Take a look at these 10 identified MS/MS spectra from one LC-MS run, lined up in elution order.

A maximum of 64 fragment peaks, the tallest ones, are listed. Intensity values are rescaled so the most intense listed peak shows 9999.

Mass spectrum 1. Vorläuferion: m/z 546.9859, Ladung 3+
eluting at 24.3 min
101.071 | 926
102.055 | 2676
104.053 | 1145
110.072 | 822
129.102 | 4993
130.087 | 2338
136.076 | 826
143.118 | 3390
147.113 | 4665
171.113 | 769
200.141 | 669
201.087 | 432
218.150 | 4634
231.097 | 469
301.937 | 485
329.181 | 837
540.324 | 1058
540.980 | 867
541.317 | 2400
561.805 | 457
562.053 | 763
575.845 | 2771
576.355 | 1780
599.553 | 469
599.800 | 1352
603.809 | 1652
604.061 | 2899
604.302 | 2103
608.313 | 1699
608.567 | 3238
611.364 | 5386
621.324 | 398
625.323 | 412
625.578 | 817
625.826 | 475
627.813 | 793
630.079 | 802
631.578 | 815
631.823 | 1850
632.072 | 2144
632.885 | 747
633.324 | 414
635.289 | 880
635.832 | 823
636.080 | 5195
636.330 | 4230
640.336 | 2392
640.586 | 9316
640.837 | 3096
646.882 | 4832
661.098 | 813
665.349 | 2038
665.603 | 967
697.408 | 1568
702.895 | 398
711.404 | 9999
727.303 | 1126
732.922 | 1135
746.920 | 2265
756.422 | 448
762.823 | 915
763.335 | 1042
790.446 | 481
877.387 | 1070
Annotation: imm(E) at 102.055, y1-H2O at 129.102, y1-NH3 at 130.087, y1 at 147.113, y2-H2O at 200.141, y2 at 218.150, y3-H2O at 329.181, b11++ at 540.324, p-H2O+++ at 540.980, b12++ at 575.845, b13++ at 611.364, b14++ at 646.882, b15-NH3++ at 702.895, b15++ at 711.404, y16-H2O++ at 732.922, b16++ at 746.920
Peptide matches: {"RGRKPGSVVAAAAAEAK": "fairly high, 90%"}

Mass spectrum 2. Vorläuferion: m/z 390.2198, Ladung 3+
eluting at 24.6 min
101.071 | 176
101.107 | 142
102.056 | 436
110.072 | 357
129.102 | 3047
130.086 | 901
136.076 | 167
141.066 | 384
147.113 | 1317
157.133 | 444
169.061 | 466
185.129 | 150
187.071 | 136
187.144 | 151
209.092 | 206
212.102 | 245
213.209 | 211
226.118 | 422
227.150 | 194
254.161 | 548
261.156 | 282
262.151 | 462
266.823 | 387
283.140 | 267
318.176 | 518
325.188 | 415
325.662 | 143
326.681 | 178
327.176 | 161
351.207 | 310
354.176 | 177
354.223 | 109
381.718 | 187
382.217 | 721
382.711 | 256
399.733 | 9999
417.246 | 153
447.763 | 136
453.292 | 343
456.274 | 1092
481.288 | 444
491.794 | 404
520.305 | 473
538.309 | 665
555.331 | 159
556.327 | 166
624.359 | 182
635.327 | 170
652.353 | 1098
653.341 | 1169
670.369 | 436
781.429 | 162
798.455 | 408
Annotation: imm(Q) at 101.071, imm(K) at 101.107, a1 at 102.056, y1-H2O at 129.102, y1-NH3 at 130.086, y1 at 147.113, internal AL-CO at 157.133, b2-H2O at 169.061, internal AL at 185.129, b2 at 187.071, internal PR at 254.161, y2 at 261.156, y3 at 318.176, y6++ at 351.207, internal PRQ at 382.217, y7++ at 399.733, y4 at 417.246, y8-NH3++ at 447.763, y8++ at 456.274, internal PRQV at 481.288, y9++ at 491.794, y10++ at 520.305, internal PRQVG at 538.309, internal PRQVGN at 652.353, y7-NH3 at 781.429, y7 at 798.455
Peptide matches: {"EGALPRQVGNK": "high, 99%"}

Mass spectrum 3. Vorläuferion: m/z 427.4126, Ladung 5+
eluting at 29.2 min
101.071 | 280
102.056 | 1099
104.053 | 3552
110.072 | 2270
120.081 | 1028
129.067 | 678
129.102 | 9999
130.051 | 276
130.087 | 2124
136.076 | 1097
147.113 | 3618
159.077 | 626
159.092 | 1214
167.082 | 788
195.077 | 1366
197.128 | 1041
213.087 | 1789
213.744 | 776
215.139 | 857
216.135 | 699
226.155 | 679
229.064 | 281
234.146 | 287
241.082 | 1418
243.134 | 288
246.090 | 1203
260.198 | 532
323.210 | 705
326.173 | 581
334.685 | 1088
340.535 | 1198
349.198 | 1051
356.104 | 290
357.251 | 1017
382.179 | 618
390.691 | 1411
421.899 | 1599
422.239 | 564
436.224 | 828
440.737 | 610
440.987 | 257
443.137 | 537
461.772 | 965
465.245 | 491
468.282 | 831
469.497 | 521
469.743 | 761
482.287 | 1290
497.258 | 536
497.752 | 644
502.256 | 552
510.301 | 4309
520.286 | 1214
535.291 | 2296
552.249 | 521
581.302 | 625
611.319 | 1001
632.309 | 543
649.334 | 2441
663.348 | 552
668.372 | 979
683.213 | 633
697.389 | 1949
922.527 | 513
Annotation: imm(Q) at 101.071, a1 at 102.056, imm(H) at 110.072, y1-H2O at 129.102, y1-NH3 at 130.087, y1 at 147.113, b2-H2O at 241.082, y2 at 260.198, internal KPP at 323.210, y9+++ at 340.535, y6++ at 349.198, internal DCH at 356.104, y3 at 357.251, internal DCHS at 443.137, y8++ at 461.772, y4-NH3 at 468.282, y9++ at 510.301, internal PPKPD at 535.291, internal PPKPDQ at 663.348, b6-H2O at 683.213, y6 at 697.389, y8 at 922.527
Peptide matches: {"EEDCHSPTSKPPKPDQPLK": "fairly high, 90%"}

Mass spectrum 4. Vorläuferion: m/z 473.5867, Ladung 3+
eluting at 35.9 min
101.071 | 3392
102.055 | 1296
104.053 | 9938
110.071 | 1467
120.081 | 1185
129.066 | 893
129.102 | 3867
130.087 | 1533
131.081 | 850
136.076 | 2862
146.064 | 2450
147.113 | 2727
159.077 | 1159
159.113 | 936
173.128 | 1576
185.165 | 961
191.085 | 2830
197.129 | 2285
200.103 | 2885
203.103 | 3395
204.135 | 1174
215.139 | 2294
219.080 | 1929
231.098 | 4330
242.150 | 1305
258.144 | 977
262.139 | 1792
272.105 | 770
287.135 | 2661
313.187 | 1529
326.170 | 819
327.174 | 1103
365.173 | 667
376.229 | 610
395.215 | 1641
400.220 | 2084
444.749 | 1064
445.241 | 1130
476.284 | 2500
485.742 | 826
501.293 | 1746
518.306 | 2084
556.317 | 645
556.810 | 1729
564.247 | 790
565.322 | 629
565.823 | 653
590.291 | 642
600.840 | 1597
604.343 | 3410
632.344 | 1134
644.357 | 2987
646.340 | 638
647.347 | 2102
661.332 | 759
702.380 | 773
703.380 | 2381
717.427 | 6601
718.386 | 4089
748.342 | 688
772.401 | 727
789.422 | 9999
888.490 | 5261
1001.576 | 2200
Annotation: imm(Q) at 101.071, imm(E) at 102.055, imm(M) at 104.053, y1-H2O at 129.102, y1-NH3 at 130.087, internal SA-CO at 131.081, y1 at 147.113, internal SA at 159.077, a2 at 191.085, internal AQ at 200.103, b2 at 219.080, internal QL at 242.150, y2-NH3 at 258.144, b3-H2O at 272.105, internal SAQ at 287.135, internal AQL at 313.187, y7++ at 395.215, internal SAQL at 400.220, y8++ at 444.749, y9++ at 501.293, y4 at 518.306, y10-H2O++ at 556.317, y10-NH3++ at 556.810, y10++ at 565.322, y10++ iso1 at 565.823, y11++ at 600.840, y12++ at 644.357, y5 at 647.347, y6 at 718.386, b8 at 772.401, y7 at 789.422, y8 at 888.490, y9 at 1001.576
Peptide matches: {"MSAQLVAAESRQK": "high, 99%"}

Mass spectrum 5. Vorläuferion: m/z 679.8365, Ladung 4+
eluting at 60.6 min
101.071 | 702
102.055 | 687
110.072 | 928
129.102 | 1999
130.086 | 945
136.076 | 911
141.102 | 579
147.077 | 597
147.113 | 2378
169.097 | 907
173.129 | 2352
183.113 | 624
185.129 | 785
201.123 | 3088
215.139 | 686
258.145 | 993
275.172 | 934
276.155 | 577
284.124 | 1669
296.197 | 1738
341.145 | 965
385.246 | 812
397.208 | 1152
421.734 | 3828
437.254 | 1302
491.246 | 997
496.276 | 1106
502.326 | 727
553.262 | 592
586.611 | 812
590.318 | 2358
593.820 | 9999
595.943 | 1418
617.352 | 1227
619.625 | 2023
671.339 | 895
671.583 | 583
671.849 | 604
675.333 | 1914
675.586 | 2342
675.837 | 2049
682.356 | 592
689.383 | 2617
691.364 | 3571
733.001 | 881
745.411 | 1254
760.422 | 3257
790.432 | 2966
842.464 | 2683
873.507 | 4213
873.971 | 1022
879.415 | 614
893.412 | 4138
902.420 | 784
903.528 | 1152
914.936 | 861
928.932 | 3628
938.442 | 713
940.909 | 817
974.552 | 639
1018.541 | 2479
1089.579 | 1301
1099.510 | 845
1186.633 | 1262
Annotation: imm(Q) at 101.071, a1 at 102.055, imm(H) at 110.072, y1-H2O at 129.102, y1-NH3 at 130.086, imm(Y) at 136.076, y1 at 147.113, y2-H2O at 258.145, y2 at 276.155, internal PQD at 341.145, y7++ at 421.734, y4 at 502.326, y5 at 617.352, p-H2O++++ at 675.333, p-NH3++++ at 675.586, p-NH3++++ iso1 at 675.837, y6 at 745.411, y7 at 842.464, b15-H2O++ at 893.412, b15++ at 902.420, b16-H2O++ at 928.932
Peptide matches: {"EPLMRMSQHYRTGSEAPQDLLEK": "fairly high, 90%"}

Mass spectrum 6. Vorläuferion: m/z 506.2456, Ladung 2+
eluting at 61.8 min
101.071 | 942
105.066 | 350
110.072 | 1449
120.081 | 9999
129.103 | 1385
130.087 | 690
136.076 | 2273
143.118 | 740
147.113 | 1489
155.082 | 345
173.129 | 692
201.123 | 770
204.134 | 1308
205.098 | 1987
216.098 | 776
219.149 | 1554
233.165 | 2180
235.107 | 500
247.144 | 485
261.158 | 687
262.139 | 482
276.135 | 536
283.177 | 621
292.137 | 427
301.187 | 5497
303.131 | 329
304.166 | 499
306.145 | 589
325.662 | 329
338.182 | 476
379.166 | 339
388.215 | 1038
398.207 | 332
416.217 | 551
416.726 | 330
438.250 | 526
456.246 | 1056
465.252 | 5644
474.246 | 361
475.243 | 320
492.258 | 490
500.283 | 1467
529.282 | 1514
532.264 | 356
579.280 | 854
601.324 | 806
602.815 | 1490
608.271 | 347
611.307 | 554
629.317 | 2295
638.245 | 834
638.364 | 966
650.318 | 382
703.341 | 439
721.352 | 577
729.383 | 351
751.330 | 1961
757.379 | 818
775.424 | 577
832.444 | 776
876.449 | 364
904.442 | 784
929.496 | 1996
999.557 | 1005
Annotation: imm(F) at 120.081, y1-H2O at 129.103, y1-NH3 at 130.087, y1 at 147.113, a2 at 233.165, b2 at 261.158, y2 at 262.139, y6 at 638.245, y7 at 751.330
Peptide matches: {"FILSCADDK": "high, 99%"}

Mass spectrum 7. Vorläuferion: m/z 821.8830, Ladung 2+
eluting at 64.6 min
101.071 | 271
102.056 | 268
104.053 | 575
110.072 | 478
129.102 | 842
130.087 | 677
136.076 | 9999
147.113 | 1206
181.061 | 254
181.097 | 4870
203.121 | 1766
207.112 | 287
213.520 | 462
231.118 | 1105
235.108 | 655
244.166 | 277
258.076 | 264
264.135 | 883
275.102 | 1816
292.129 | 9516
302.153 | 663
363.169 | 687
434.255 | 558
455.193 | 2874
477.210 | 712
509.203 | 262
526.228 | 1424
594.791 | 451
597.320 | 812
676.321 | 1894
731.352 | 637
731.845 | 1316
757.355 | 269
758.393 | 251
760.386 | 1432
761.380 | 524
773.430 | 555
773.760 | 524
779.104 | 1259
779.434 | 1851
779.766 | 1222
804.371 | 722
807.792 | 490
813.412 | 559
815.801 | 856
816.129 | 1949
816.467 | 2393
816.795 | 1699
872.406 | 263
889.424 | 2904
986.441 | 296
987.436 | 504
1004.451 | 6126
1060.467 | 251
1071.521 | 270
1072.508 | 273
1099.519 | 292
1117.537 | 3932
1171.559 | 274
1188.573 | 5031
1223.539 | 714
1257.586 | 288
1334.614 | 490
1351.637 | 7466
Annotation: imm(Q) at 101.071, imm(E) at 102.056, imm(M) at 104.053, y1-H2O at 129.102, y1-NH3 at 130.087, imm(Y) at 136.076, y1 at 147.113, internal YA-CO at 207.112, internal YA at 235.108, a2 at 264.135, b2-NH3 at 275.102, b2 at 292.129, internal QYA at 363.169, y3 at 434.255, b3 at 455.193, b4-NH3 at 509.203, b4 at 526.228, y9++ at 594.791, y4 at 597.320, y10++ at 676.321, y11-H2O++ at 731.352, y11-NH3++ at 731.845, y5 at 760.386, y6-NH3 at 872.406, y6 at 889.424, y7-H2O at 986.441, y7 at 1004.451, y8-H2O at 1099.519, y8 at 1117.537, y9 at 1188.573, y10-NH3 at 1334.614, y10 at 1351.637
Peptide matches: {"YQYAIDEYYRMK": "high, 99%"}

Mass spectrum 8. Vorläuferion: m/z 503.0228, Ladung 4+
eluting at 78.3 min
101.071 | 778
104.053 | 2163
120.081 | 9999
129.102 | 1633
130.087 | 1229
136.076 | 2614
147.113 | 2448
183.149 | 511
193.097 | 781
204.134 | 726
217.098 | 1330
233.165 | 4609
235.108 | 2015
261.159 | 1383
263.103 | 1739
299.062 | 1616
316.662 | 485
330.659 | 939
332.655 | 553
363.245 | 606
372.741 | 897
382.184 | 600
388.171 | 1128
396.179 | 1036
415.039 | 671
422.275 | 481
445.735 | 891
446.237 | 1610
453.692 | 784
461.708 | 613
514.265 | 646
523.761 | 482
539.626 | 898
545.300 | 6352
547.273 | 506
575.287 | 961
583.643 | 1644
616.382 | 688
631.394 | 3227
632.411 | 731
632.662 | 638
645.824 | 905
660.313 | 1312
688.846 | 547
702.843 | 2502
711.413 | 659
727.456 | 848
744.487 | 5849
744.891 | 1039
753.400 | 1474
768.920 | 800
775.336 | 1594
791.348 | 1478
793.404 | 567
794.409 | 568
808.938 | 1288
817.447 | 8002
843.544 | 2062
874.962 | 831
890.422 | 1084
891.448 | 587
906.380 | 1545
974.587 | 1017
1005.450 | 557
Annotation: imm(Q) at 101.071, imm(M) at 104.053, imm(F) at 120.081, y1-H2O at 129.102, y1-NH3 at 130.087, imm(Y) at 136.076, y1 at 147.113, a2 at 233.165, internal FD-CO at 235.108, b2 at 261.159, internal FD at 263.103, y6++ at 372.741, y7++ at 422.275, y13+++ at 545.300, y14+++ at 583.643, y5 at 631.394, y15+++ at 632.662, internal PDRYQ at 660.313, y11++ at 711.413, y6-NH3 at 727.456, y12++ at 768.920, internal PDRYQM at 791.348, y13-NH3++ at 808.938, y13++ at 817.447, y7 at 843.544, y14++ at 874.962, y8 at 974.587
Peptide matches: {"IFDPDRYQMVISRLQK": "high, 99%"}

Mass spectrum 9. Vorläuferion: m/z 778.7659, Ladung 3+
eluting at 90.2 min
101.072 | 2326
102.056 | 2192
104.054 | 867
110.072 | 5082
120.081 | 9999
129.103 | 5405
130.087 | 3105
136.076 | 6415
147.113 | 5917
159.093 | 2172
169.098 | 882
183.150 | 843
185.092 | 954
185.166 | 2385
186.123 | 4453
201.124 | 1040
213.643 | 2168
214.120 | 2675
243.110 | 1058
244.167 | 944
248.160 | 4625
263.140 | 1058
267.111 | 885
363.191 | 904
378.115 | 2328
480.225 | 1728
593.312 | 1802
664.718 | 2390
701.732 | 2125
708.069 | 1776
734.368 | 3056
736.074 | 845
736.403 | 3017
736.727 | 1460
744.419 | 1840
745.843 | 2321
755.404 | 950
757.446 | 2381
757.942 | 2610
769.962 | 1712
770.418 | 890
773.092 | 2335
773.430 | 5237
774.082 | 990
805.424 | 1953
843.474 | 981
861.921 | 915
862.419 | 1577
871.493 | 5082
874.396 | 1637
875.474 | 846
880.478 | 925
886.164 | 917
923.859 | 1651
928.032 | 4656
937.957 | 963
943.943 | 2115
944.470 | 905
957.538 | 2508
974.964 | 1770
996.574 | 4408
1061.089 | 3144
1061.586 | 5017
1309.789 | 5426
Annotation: imm(E) at 102.056, imm(H) at 110.072, y1-H2O at 129.103, y1-NH3 at 130.087, y1 at 147.113, a2 at 186.123, b2 at 214.120, b4 at 480.225, b5 at 593.312, y17+++ at 664.718, y13++ at 757.446, y13++ iso1 at 757.942, p-NH3+++ at 773.092, p-NH3+++ iso1 at 773.430, y15++ at 871.493, y16++ at 928.032, y17++ at 996.574, y18++ at 1061.089, y18++ iso1 at 1061.586
Peptide matches: {"NVEHIIDSLRDEGIEVRLVK": "fairly high, 90%"}

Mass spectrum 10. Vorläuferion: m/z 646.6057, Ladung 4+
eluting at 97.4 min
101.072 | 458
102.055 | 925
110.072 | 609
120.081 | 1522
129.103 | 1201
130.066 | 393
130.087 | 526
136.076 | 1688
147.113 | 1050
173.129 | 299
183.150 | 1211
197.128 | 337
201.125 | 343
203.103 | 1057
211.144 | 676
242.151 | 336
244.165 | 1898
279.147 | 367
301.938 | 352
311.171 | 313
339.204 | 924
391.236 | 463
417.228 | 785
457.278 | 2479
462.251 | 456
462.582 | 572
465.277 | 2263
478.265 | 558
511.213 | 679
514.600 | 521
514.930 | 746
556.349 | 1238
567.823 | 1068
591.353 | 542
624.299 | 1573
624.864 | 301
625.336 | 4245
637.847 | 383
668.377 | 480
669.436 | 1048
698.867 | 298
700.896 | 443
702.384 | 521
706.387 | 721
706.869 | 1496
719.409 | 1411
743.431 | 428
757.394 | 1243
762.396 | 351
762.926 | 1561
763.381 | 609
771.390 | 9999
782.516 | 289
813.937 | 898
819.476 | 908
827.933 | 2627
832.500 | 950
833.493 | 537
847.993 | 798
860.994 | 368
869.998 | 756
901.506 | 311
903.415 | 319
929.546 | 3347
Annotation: imm(Q) at 101.072, imm(E) at 102.055, imm(H) at 110.072, imm(F) at 120.081, y1-H2O at 129.103, y1-NH3 at 130.087, imm(Y) at 136.076, y1 at 147.113, internal LS-CO at 173.129, internal LP-CO at 183.150, internal LS at 201.125, internal LP at 211.144, internal LQ at 242.151, y2 at 244.165, internal PLQ at 339.204, y3 at 391.236, b10+++ at 417.228, y8++ at 465.277, y4 at 478.265, b12+++ at 514.600, b12+++ iso1 at 514.930, b9++ at 567.823, y5 at 591.353, b10++ at 625.336, y6-NH3 at 702.384, b11++ at 706.869, y6 at 719.409, b12++ at 771.390, b13++ at 827.933, y7 at 832.500, y8 at 929.546
Peptide matches: {"RETRILHIDDYELPLQLSFPK": "high, 99%"}

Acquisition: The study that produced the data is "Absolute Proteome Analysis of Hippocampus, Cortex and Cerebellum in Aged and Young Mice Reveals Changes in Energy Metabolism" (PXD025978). The biological material was derived from Mus musculus. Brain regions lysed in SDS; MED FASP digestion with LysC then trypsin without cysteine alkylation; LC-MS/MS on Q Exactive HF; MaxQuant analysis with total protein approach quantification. Conditions of this sample: strain: C57BL/10J; extract: SDS lysate, MED FASP LysC and trypsin digest. The protease used was trypsin. Recorded with HCD fragmentation (instrument: Q Exactive HF).